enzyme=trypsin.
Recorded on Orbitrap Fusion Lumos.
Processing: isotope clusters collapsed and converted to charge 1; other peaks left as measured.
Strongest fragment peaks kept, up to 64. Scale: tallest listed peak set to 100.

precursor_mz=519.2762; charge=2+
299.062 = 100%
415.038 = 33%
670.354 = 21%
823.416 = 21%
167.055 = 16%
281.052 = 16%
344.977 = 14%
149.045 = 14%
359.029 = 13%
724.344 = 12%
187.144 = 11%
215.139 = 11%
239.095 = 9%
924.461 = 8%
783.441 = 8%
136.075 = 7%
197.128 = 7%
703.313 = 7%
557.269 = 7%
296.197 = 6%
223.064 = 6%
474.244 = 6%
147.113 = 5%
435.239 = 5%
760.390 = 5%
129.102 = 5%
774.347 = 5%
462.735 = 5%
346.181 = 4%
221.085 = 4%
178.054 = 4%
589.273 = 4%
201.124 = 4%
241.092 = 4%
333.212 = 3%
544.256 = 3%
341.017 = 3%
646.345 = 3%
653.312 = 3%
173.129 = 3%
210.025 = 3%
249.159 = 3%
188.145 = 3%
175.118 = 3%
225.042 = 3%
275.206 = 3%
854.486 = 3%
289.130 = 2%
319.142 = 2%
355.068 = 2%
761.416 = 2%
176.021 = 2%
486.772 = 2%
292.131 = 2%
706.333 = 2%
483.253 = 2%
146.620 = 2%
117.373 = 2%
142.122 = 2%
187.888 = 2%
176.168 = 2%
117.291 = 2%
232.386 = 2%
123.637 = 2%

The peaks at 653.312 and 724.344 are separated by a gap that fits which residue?
Measured gap 71.032 versus residue mass 71.037: a match to alanine (A).

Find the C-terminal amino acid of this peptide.
Lysine [K].

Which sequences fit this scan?
ITVAW(diox)C(cam)KK
Confidence in the match: 90%
Alternative assignments: none

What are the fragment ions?
y6 = 823.416, y5 = 724.344, a2 = 187.144, b2 = 215.139, y7 = 924.461, b2-H2O = 197.128, b3-H2O = 296.197, y1 = 147.113, y3 = 435.239, y1-H2O = 129.102, y7++ = 462.735, y4 = 653.312, a2 M+1 = 188.145, y2 = 275.206

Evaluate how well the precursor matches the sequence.
Calculated m/z 519.2761 implies an error of +0.3 ppm.